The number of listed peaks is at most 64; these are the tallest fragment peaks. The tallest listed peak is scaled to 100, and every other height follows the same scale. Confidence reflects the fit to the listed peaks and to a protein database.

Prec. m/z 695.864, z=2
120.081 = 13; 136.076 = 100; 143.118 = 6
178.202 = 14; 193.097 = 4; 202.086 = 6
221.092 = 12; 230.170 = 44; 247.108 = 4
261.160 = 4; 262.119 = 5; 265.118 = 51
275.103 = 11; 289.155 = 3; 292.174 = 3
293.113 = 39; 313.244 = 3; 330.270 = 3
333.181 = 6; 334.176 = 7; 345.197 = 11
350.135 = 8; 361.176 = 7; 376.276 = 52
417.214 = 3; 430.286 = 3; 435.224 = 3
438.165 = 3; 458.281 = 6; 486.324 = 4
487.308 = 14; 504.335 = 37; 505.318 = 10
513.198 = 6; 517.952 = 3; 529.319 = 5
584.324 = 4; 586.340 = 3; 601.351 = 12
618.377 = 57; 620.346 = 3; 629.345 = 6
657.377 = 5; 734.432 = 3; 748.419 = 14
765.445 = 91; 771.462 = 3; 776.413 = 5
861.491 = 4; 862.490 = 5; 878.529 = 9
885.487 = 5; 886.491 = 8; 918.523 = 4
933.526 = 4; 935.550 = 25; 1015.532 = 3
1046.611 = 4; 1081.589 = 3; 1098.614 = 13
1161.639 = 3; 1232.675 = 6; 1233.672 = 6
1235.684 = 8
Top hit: YEYGIFNQK[TMT6plex]
Confidence: 0.99
Alternatives: none close
Share of listed intensity explained: 78% | Measured neutral mass: 1389.713 Da
Interpreted peaks: [(120.081, "imm(F)"), (136.076, "imm(Y)"), (193.097, "int(YG-CO)"), (221.092, "int(YG)"), (230.170, "tag ion"), (261.160, "int(IF)"), (262.119, "int(FN)"), (265.118, "a2"), (275.103, "b2-H2O"), (293.113, "b2"), (334.176, "int(YGI)"), (350.135, "int(EYG)"), (376.276, "y1"), (438.165, "b3-H2O"), (486.324, "y2-H2O"), (487.308, "y2-NH3"), (504.335, "y2"), (513.198, "b4"), (601.351, "y3-NH3"), (618.377, "y3"), (748.419, "y4-NH3"), (765.445, "y4"), (878.529, "y5"), (918.523, "y6-NH3"), (935.550, "y6"), (1081.589, "y7-NH3"), (1098.614, "y7")]

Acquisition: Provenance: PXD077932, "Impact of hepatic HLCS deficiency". The sample was sourced from Mus musculus. The sample: run type: fraction series; material: liver; genotype: Hlcs floxed; time: 24 h fasted; tmt mix: eGFP-injected control and iCre-injected Hlcs liver knockout; fraction: 13. The peptides come from proteins digested with trypsin. Recorded with HCD fragmentation (instrument: Orbitrap Fusion Lumos).